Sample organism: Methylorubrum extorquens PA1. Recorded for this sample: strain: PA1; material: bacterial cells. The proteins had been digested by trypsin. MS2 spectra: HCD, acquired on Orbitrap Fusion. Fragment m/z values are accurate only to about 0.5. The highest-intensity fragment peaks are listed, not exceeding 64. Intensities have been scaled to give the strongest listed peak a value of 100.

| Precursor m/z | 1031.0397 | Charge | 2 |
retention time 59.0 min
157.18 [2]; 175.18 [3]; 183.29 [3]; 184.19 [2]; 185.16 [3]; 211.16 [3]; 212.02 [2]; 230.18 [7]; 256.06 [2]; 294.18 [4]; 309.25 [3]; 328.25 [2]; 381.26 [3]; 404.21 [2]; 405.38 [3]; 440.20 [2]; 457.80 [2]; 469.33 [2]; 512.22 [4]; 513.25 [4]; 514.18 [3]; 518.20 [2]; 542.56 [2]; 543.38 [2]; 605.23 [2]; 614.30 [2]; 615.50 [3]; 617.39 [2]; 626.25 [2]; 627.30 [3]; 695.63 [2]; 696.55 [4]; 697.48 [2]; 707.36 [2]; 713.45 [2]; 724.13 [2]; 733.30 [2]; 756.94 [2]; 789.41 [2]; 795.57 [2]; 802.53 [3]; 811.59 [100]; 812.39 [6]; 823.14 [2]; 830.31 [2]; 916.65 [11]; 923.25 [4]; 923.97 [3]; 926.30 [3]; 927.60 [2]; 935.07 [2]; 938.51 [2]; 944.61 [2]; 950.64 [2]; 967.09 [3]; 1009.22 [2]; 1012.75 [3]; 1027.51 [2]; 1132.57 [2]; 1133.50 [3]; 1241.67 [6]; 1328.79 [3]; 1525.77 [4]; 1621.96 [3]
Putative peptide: (+57.02)-ATPLPPVSPAEQAQAAASAAR
Confidence: possible
Lower-ranked matches: none found
Neutral mass: 2060.065 Da
Peak annotations:
157.18 [2] = y1-H2O; 175.18 [3] = y1; 183.29 [3] = none; 184.19 [2] = none; 185.16 [3] = none; 211.16 [3] = none; 212.02 [2] = none; 230.18 [7] = b2; 256.06 [2] = none; 294.18 [4] = none; 309.25 [3] = b3-H2O; 328.25 [2] = none; 381.26 [3] = none; 404.21 [2] = y4; 405.38 [3] = none; 440.20 [2] = b4; 457.80 [2] = none; 469.33 [2] = none; 512.22 [4] = none; 513.25 [4] = none; 514.18 [3] = none; 518.20 [2] = none; 542.56 [2] = none; 543.38 [2] = none; 605.23 [2] = none; 614.30 [2] = none; 615.50 [3] = none; 617.39 [2] = y7; 626.25 [2] = none; 627.30 [3] = none; 695.63 [2] = none; 696.55 [4] = none; 697.48 [2] = none; 707.36 [2] = none; 713.45 [2] = none; 724.13 [2] = none; 733.30 [2] = none; 756.94 [2] = none; 789.41 [2] = none; 795.57 [2] = none; 802.53 [3] = b8-H2O; 811.59 [100] = y17(2+); 812.39 [6] = none; 823.14 [2] = none; 830.31 [2] = none; 916.65 [11] = y19(2+); 923.25 [4] = none; 923.97 [3] = none; 926.30 [3] = none; 927.60 [2] = none; 935.07 [2] = none; 938.51 [2] = none; 944.61 [2] = y10; 950.64 [2] = none; 967.09 [3] = y20(2+); 1009.22 [2] = none; 1012.75 [3] = none; 1027.51 [2] = none; 1132.57 [2] = none; 1133.50 [3] = none; 1241.67 [6] = y13; 1328.79 [3] = y14; 1525.77 [4] = none; 1621.96 [3] = y17